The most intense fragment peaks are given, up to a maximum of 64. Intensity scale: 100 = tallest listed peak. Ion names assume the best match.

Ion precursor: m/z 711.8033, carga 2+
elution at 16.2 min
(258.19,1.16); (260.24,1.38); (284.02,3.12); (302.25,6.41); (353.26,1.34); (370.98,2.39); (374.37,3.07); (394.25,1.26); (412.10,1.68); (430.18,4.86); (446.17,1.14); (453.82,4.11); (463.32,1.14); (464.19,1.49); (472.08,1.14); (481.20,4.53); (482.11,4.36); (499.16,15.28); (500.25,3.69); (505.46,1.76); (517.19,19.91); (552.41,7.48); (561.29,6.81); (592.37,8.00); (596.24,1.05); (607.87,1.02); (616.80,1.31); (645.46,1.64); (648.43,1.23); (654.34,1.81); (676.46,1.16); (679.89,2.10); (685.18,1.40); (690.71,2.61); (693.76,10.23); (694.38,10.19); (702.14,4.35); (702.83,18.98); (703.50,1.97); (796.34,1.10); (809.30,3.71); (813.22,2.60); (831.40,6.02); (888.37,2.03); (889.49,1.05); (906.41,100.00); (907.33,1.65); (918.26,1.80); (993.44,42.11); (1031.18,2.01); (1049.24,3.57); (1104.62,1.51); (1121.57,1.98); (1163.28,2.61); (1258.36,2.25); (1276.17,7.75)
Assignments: {"b3-H2O": 284.02, "b3": 302.25, "y3": 374.37, "b4": 430.18, "y8++": 453.82, "b5-H2O": 499.16, "b5": 517.19, "y10-H2O++": 552.41, "y10++": 561.29, "y5": 592.37, "precursor-H2O++": 702.83, "y7": 809.30, "b8-H2O": 813.22, "b8": 831.40, "y8-H2O": 888.37, "y8-H2O M+1": 889.49, "y8": 906.41, "y8 M+1": 907.33, "y9": 993.44, "b10-H2O": 1031.18, "b10": 1049.24, "b11": 1163.28, "b12-H2O": 1258.36}
Best candidate: DGEQSPGC[+57.0215]SMNLK
Estimated confidence: 0.99
Elemental formula: C55H91N17O23S2; Calculated monoisotopic mass: 1421.5915 Da; Error: +0.4 ppm; Share of listed intensity explained: 76%; Cleavages seen: 7 of 12; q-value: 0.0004

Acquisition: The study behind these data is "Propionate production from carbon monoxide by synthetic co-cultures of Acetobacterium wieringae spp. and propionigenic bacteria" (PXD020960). The study's record names Acetobacterium wieringae and Anaerotignum neopropionicum DSM 3847. Recorded for this sample: strain: Acetobacterium wieringae strain JM + Anaerotignum neopropionicum DSM 3847; material: cell pellet; treatment: carbon monoxide with 20 mM acetate; medium: basal medium with 1 mM formate, 0.1 g/L yeast extract, 20 mM acetate, CO/N2/CO2 (50:30:20) headspace; time: day 4; extract: SDS lysate, in-gel trypsin digest; fraction: gel slice 2. enzyme=trypsin. The instrument was LTQ Orbitrap, and the fragmentation method was CID. Fragments were measured at unit resolution, so match them within 0.5 m/z.